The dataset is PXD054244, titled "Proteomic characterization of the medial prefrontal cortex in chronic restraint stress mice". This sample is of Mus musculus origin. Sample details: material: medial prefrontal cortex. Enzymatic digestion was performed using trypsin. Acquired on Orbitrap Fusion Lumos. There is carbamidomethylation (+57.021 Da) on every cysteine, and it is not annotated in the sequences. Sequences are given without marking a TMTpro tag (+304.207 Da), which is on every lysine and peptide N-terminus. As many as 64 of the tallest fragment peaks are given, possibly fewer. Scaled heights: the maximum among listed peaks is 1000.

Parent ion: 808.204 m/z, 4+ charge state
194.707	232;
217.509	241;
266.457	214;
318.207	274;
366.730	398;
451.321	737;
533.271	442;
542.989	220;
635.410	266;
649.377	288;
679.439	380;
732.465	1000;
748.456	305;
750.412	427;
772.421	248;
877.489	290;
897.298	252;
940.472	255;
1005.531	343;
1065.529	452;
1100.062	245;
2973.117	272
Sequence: VASSVEQLNIIEDEVSQPLAAPPSK
Confidence in the match: 90%
Other possibilities: none
PTMs: only the fixed ones; Calculated monoisotopic mass: 3228.7739 Da; Intensity explained: 46%; Bonds covered: 6 of 24; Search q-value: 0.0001; Organism: Mus musculus; Order not fixed by the main ion series: V1-S4, Q7-A21, P23-S24
Fragment annotation:
- y3 2+, 318.207
- y4 2+, 366.730
- y1, 451.321
- y3, 635.410
- b4, 649.377
- y4, 732.465
- b5, 748.456
- b6, 877.489